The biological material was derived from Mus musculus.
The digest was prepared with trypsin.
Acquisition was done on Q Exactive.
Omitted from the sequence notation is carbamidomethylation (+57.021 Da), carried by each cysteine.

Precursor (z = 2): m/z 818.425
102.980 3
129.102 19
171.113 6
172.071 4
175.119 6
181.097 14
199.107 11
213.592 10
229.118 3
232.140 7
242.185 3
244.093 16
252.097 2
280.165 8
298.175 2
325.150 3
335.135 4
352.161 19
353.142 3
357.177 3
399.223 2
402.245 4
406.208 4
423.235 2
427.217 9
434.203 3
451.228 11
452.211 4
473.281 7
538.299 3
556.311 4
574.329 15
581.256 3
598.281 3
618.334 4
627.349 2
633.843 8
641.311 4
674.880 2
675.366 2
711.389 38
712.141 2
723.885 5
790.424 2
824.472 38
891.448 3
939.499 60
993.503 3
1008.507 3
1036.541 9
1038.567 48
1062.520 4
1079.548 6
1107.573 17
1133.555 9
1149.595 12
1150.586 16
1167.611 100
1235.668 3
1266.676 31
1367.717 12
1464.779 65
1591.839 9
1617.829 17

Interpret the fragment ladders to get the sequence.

The neutral mass calculated from the precursor m/z 818.425 and charge 2+ is 1634.835 Da.

y ions in order from the C-terminus, measured from water plus a proton (19.018):
y1 175.119: +156.101 = R
y2 232.140: +57.021 = G
y? 402.245: +170.105 = a gap, perhaps A + V, or G + L/I
y? 473.281: +71.036 = A
y? 574.329: +101.048 = T
y? 711.389: +137.060 = H
y? 824.472: +113.083 = L/I
y? 939.499: +115.027 = D
y? 1038.567: +99.068 = V
y? 1167.611: +129.044 = E
y? 1266.676: +99.065 = V
y? 1367.717: +101.041 = T
y? 1464.779: +97.062 = P
Between the last y ion and the whole peptide (MH+): 171.06 = a gap, perhaps G + N

Stepping through the b ions from the N-terminus, beginning from a proton (1.007):
b2 172.071: +171.064 = a gap, perhaps G + N
b? 598.281: +426.210 = a gap, left open
b? 1062.520: +464.239 = a gap, left open

From these steps alone: [gap 171.064]PTVEVDLHTA[gap 170.105]GR. L is written for L/I.

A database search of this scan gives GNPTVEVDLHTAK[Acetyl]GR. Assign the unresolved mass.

GN accounts for the 171.064 gap (calc. 171.064).
K[Acetyl] accounts for the 170.105 gap (calc. 170.106).
Its calculated mass is 1634.838 Da, and the precursor gives 1634.835.

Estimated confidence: 99%
Ions assigned:
mz,ion
175.12,y1
232.14,y2
402.25,y3
473.28,y4
574.33,y5
711.39,y6
824.47,y7
939.50,y8
1038.57,y9
1167.61,y10
1266.68,y11
633.84,y11^2+
1367.72,y12
1464.78,y13
172.07,b2
598.28,b6
1062.52,b10
1149.60,y10-H2O
1150.59,y10-NH3
675.37,y12-H2O^2+
723.89,y13-H2O^2+
252.10,b3-NH3
352.16,b4-H2O
353.14,b4-NH3
451.23,b5-H2O
452.21,b5-NH3
581.26,b6-NH3
171.11,PT-CO internal
181.10,PT-H2O internal
199.11,PT internal
229.12,VE internal
280.17,PTV-H2O internal
298.18,PTV internal
423.24,LHTA internal
427.22,PTVE internal
641.31,PTVEVD internal